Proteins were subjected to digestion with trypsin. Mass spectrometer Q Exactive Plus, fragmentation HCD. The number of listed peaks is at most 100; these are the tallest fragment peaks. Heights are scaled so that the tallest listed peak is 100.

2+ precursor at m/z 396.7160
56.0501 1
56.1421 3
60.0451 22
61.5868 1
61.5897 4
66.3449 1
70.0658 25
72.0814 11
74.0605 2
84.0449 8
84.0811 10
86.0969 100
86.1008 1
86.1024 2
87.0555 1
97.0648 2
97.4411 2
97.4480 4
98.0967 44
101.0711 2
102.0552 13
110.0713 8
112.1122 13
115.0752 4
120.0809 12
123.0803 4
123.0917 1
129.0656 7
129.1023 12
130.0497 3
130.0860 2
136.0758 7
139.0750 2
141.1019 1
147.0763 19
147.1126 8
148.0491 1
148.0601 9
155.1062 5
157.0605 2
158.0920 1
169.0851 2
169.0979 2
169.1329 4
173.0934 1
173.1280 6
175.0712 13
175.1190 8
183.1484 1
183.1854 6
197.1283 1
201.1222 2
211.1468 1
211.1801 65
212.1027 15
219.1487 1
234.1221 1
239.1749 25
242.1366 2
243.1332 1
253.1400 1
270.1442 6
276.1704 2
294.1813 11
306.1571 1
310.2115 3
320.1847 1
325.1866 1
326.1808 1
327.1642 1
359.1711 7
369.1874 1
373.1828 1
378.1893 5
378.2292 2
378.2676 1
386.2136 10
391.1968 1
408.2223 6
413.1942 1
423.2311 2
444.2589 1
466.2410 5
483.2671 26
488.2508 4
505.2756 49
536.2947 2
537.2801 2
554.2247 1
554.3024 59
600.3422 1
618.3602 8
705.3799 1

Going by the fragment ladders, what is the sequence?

Neutral precursor mass: 791.417 Da, from m/z 396.7160 at charge 2+.

The y series is read from the C-terminus and starts from water plus a proton (19.018):
y1 147.1126: +128.0948 = K
y2 294.1813: +147.0687 = F
y3 408.2223: +114.0410 = N
y4 505.2756: +97.0533 = P
y5 618.3602: +113.0846 = L/I
From the end of the y ladder to the whole peptide (MH+): 174.06 = possibly S + S

That gives [gap 174.06]LPNFK; these steps do not settle the rest. I and L are not distinguished.

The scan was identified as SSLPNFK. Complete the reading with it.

SS accounts for the 174.06 gap (calc. 174.064).
Total: 791.418 Da calculated, 791.417 Da from the precursor.

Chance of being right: 99%
Peak identities: 60.0451 [a1], 70.0658 [immonium P], 84.0811 [immonium K-NH3], 86.0969 [immonium L/I], 87.0555 [immonium N], 120.0809 [immonium F], 129.1023 [y1-H2O], 130.0860 [y1-NH3], 147.0763 [a2], 147.1126 [y1], 157.0605 [b2-H2O], 175.0712 [b2], 253.1400 [y4++], 270.1442 [b3-H2O], 276.1704 [y2-H2O], 294.1813 [y2], 325.1866 [int. LPN], 359.1711 [int. PNF], 391.1968 [y3-NH3], 408.2223 [y3], 488.2508 [y4-NH3], 505.2756 [y4], 618.3602 [y5]